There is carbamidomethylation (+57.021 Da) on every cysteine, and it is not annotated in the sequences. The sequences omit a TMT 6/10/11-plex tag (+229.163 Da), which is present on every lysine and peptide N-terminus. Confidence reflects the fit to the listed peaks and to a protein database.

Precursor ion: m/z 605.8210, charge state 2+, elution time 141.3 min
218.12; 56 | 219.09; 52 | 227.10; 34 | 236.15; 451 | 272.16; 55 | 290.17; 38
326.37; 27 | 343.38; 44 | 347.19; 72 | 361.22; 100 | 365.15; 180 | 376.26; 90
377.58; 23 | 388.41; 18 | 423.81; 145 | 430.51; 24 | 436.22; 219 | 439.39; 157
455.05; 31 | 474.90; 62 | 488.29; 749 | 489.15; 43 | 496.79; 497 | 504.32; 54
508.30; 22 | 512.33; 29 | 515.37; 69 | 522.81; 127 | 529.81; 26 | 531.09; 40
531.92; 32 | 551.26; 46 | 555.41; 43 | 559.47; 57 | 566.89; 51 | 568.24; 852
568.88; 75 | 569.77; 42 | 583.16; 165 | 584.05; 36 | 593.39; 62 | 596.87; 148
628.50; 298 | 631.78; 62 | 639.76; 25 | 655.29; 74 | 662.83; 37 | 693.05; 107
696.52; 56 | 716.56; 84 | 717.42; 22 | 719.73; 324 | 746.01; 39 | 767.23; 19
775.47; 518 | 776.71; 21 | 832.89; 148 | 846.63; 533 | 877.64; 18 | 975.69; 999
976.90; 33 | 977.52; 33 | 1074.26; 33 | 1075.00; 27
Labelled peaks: 236.15 [y2], 365.15 [y3], 436.22 [y4], 583.16 [y5], 343.38 [b1], 515.37 [b3], 628.50 [b4], 775.47 [b5], 846.63 [b6], 975.69 [b7], 218.12 [y2-H2O], 347.19 [y3-H2O], 596.87 [prec-H2O++], 584.05 [y5 isotope]
Ranked matches: {"LTALFAECG": "confident"}
Mods: only the fixed ones
Molecular formula: C51[13C]4H88N11[15N]O16S
Monoisotopic mass: 1209.6267 Da
Mass error: +0.7 ppm
Bonds covered: 6 of 8
Organism: Paratrimastix pyriformis
Precursor neutral mass: 1209.627 Da
Cleavage: one end was not made by the enzyme
Stretches of unproven order: T2-A3, C8-G9

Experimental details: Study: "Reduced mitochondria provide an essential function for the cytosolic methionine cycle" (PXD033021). Source organism: Paratrimastix pyriformis. Experimental condition: material: cells; tmt channels: differential centrifugation subcellular fractions (LOPIT). Digestion: trypsin. The spectra come from Orbitrap Fusion, and fragmentation was by CID. Expect fragment mass errors of up to 0.5 m/z.